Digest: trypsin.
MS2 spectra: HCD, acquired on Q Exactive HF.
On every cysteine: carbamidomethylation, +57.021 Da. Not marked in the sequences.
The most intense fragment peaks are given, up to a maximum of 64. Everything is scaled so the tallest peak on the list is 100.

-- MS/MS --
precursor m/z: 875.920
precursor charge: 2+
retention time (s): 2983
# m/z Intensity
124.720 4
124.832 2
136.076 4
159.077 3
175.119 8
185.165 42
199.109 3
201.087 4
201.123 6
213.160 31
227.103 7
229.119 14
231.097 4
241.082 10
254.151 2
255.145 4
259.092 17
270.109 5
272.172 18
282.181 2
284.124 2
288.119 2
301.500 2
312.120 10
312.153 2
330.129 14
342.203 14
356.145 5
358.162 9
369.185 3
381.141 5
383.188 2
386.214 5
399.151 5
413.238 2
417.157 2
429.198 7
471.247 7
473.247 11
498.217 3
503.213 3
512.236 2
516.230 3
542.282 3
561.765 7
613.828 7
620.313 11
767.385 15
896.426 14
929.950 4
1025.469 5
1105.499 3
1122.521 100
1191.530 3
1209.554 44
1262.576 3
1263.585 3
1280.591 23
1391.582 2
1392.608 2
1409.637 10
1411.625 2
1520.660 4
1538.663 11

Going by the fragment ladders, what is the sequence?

The precursor ion (m/z 875.920, charge 2+) has a neutral mass of 1749.825 Da.

y series, read from the C-terminus, starting from water plus a proton (19.018):
y1 175.119: +156.101 = R
y2 272.172: +97.053 = P
y3 386.214: +114.042 = N
y4 473.247: +87.033 = S
y5 620.313: +147.066 = F
y6 767.385: +147.072 = F
y7 896.426: +129.041 = E
y8 1025.469: +129.043 = E
y9 1122.521: +97.052 = P
y10 1209.554: +87.033 = S
y11 1280.591: +71.037 = A
y12 1409.637: +129.046 = E
y13 1538.663: +129.026 = E
Gap from the last y ion to MH+: 212.17 = a gap (could be L/I + V, in either order)

With a proton (1.007) as the starting point, the b ladder from the N-terminus reads:
b2 213.160: +212.153 = a gap (could be L/I + V, in either order)
b3 342.203: +129.043 = E
b4 471.247: +129.044 = E
b5 542.282: +71.035 = A

So far the sequence reads [gap 212.153]EEASPEEFFSNPR, with masses in place of the unread parts.

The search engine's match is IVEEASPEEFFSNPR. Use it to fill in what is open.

- IV: calculated 212.152, observed 212.153
Whole peptide: calculated 1749.821 Da, measured 1749.825.

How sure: 0.99
Fragment annotation:
- 175.119: y(1) +R
- 272.172: y(2) +P
- 386.214: y(3) +N
- 473.247: y(4) +S
- 620.313: y(5) +F
- 767.385: y(6) +F
- 896.426: y(7) +E
- 1025.469: y(8) +E
- 1122.521: y(9) +P
- 561.765: y(9)^2+
- 1209.554: y(10) +S
- 1280.591: y(11) +A
- 1409.637: y(12) +E
- 1538.663: y(13) +E
- 213.160: b(2) +IV
- 342.203: b(3) +E
- 471.247: b(4) +E
- 542.282: b(5) +A
- 255.145: y(2)-17
- 369.185: y(3)-17
- 1105.499: y(9)-17
- 1262.576: y(11)-18
- 1392.608: y(12)-17
- 1520.660: y(13)-18
- 185.165: a(2)
- 159.077: internal AS
- 199.109: internal PE-28
- 201.087: internal EA
- 201.123: internal VE-28
- 227.103: internal PE
- 229.119: internal VE
- 231.097: internal EE-28
- 241.082: internal EE-18
- 259.092: internal EE
- 270.109: internal EAS-18
- 288.119: internal EAS
- 312.120: internal EEA-18
- 330.129: internal EEA
- 356.145: internal PEE
- 358.162: internal VEE
- 429.198: internal VEEA
- 503.213: internal PEEF
- 1263.585: y(11)-18 M+1